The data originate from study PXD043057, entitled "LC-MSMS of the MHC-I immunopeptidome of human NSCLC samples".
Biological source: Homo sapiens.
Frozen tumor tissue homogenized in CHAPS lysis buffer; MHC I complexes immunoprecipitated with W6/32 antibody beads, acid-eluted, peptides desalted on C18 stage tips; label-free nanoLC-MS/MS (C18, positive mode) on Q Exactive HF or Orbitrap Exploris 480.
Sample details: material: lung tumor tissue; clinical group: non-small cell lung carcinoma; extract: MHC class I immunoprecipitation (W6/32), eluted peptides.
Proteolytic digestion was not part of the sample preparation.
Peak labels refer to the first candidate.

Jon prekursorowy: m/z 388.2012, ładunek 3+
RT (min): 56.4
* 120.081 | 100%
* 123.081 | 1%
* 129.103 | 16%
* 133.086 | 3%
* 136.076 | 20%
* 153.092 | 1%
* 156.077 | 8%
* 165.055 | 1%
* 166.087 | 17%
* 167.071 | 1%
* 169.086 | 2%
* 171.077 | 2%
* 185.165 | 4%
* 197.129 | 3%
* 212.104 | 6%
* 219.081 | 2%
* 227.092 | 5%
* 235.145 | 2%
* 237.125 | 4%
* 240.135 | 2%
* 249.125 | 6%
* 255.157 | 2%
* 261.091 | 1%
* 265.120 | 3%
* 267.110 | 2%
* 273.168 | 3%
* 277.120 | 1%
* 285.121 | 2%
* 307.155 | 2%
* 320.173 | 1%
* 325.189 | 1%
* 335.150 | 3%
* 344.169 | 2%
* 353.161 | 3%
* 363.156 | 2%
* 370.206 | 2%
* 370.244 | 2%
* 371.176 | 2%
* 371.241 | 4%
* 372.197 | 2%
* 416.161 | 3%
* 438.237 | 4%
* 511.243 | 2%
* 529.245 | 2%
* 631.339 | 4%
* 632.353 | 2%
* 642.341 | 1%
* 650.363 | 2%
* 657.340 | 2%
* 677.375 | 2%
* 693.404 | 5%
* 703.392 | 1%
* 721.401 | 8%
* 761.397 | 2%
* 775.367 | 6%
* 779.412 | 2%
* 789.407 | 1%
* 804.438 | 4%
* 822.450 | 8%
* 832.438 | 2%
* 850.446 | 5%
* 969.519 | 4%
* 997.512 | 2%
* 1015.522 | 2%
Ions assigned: 120.081 is Imm-F | 136.076 is Imm-Y | 166.087 is y1 | 237.125 is y2 | 249.125 is a2 | 277.120 is b2 | 320.173 is internal YR | 969.519 is a8 | 997.512 is b8 | 1015.522 is y8
Likeliest peptide: FEYRKTTAF
Confidence: 0.75
Alternative assignments: EALAKHEAFF (confidence 0.10)
Neutral mass: 1161.582 Da